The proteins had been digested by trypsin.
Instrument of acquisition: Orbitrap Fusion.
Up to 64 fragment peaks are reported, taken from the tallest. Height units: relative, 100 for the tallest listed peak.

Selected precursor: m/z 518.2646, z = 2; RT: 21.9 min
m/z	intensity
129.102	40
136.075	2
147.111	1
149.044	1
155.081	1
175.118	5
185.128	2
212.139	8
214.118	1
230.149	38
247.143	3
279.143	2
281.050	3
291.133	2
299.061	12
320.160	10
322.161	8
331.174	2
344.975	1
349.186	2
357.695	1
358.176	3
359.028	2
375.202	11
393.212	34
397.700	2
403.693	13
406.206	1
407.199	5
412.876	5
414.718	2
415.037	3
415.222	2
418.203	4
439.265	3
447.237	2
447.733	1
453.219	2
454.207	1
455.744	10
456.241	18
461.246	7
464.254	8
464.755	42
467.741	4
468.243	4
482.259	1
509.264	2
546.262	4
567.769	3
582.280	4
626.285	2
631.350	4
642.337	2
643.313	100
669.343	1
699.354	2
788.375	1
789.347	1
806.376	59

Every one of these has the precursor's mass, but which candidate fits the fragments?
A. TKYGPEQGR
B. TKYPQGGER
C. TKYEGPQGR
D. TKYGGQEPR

Candidate B.

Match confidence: secure
Peak assignments:
m/z 175.118: y1
m/z 418.203: y4
m/z 546.262: y5
m/z 643.313: y6
m/z 322.161: y6^2
m/z 806.376: y7
m/z 403.693: y7^2
m/z 467.741: y8^2
m/z 230.149: b2
m/z 393.212: b3
m/z 626.285: y6-NH3
m/z 789.347: y7-NH3
m/z 212.139: b2-H2O
m/z 375.202: b3-H2O
m/z 358.176: b7-NH3^2
m/z 136.075: Imm-Y
m/z 468.243: y8^2 isotope